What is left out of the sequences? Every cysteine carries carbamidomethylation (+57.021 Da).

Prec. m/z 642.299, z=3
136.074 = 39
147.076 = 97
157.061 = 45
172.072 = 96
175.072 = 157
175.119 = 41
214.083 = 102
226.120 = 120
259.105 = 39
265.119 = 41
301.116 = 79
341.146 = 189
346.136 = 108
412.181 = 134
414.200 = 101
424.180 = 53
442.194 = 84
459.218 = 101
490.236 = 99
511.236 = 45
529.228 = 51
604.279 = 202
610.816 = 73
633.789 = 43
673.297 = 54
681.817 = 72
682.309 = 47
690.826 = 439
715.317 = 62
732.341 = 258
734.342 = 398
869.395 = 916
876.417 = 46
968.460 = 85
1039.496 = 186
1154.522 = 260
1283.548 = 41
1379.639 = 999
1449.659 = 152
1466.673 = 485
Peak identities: a2 (147.076); b2-H2O (157.061); int GN (172.072); b2 (175.072); y1 (175.119); b3-H2O (214.083); int PQ (226.120); int SGN (259.105); int PQD (341.146); b4 (346.136); int PQDA (412.181); int QDAV (414.200); b5-NH3 (442.194); b5 (459.218); y5 (490.236); b6-NH3 (529.228); y6 (604.279); y13-NH3²⁺ (681.817); y7-NH3 (715.317); y7 (732.341); y8 (869.395); y9 (968.460); y10 (1039.496); y11 (1154.522); y13 (1379.639); y14-NH3 (1449.659); y14 (1466.673)
Possible sequences:
* SSGNLSPQDAVHQNGGNSR (99%)
Molecular formula: C75H121N29O31
Monoisotopic mass: 1923.8783 Da
Bond coverage: 12 of 18
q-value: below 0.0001
Source protein: Uncharacterized protein (SMACR_08183, A0A8S8ZMA5)
Residues: 129-147

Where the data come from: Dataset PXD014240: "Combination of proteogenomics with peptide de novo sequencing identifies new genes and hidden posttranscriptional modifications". The sample was obtained from Sordaria macrospora. Recorded for this sample: strain: R19027 (wild type); genotype: wild type; genome: PRJNA391581; material: mycelium; time: 7 days; medium: BMM liquid medium; method: trypsin digestion, pH 8. The proteins were cleaved with trypsin.